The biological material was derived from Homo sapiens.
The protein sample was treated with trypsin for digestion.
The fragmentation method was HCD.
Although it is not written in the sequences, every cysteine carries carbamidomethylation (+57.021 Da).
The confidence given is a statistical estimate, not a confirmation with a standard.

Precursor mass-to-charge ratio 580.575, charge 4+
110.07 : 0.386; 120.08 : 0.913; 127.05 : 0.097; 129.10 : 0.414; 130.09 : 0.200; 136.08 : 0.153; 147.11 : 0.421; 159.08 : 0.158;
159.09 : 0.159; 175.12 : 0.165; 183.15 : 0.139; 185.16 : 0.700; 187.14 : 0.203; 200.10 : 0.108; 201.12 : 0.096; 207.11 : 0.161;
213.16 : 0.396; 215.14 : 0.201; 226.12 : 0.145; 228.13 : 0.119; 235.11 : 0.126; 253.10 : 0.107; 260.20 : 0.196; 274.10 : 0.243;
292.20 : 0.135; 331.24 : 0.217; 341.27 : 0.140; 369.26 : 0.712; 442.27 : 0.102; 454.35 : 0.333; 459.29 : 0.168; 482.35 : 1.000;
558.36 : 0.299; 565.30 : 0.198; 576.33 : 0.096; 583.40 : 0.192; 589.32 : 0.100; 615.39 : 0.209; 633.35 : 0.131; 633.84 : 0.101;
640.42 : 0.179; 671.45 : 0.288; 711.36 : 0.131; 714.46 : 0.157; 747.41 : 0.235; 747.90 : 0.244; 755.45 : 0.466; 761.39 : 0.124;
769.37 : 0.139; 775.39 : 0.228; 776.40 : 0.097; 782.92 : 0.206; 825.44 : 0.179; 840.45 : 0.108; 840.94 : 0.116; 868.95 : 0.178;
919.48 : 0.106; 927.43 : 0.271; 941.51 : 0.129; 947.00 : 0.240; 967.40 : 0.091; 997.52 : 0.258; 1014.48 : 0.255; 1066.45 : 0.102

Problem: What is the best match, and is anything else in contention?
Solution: RIVITGDADIDHDQVLVQAIK
Conf.: near certain, 99%

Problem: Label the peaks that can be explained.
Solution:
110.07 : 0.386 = immonium H; 120.08 : 0.913 = none; 127.05 : 0.097 = none; 129.10 : 0.414 = y1-H2O; 130.09 : 0.200 = y1-NH3; 136.08 : 0.153 = none; 147.11 : 0.421 = y1; 159.08 : 0.158 = int. TG;
159.09 : 0.159 = none; 175.12 : 0.165 = none; 183.15 : 0.139 = none; 185.16 : 0.700 = int. IV-CO; 187.14 : 0.203 = int. IT-CO; 200.10 : 0.108 = int. QA; 201.12 : 0.096 = none; 207.11 : 0.161 = none;
213.16 : 0.396 = int. IV; 215.14 : 0.201 = int. IT; 226.12 : 0.145 = none; 228.13 : 0.119 = int. QV; 235.11 : 0.126 = none; 253.10 : 0.107 = none; 260.20 : 0.196 = y2; 274.10 : 0.243 = int. TGD;
292.20 : 0.135 = b5^2+; 331.24 : 0.217 = y3; 341.27 : 0.140 = a3; 369.26 : 0.712 = b3; 442.27 : 0.102 = y4-NH3; 454.35 : 0.333 = a4; 459.29 : 0.168 = y4; 482.35 : 1.000 = b4;
558.36 : 0.299 = y5; 565.30 : 0.198 = none; 576.33 : 0.096 = none; 583.40 : 0.192 = b5; 589.32 : 0.100 = none; 615.39 : 0.209 = none; 633.35 : 0.131 = y11^2+; 633.84 : 0.101 = none;
640.42 : 0.179 = b6; 671.45 : 0.288 = y6; 711.36 : 0.131 = b13^2+; 714.46 : 0.157 = none; 747.41 : 0.235 = y13^2+; 747.90 : 0.244 = y13^2+ 13C; 755.45 : 0.466 = b7; 761.39 : 0.124 = none;
769.37 : 0.139 = none; 775.39 : 0.228 = b14^2+; 776.40 : 0.097 = none; 782.92 : 0.206 = y14^2+; 825.44 : 0.179 = none; 840.45 : 0.108 = none; 840.94 : 0.116 = none; 868.95 : 0.178 = y16^2+;
919.48 : 0.106 = y17^2+; 927.43 : 0.271 = none; 941.51 : 0.129 = b9; 947.00 : 0.240 = none; 967.40 : 0.091 = none; 997.52 : 0.258 = none; 1014.48 : 0.255 = none; 1066.45 : 0.102 = none

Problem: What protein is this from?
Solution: Protein 4.1 (EPB41, P11171), residues 819 to 839.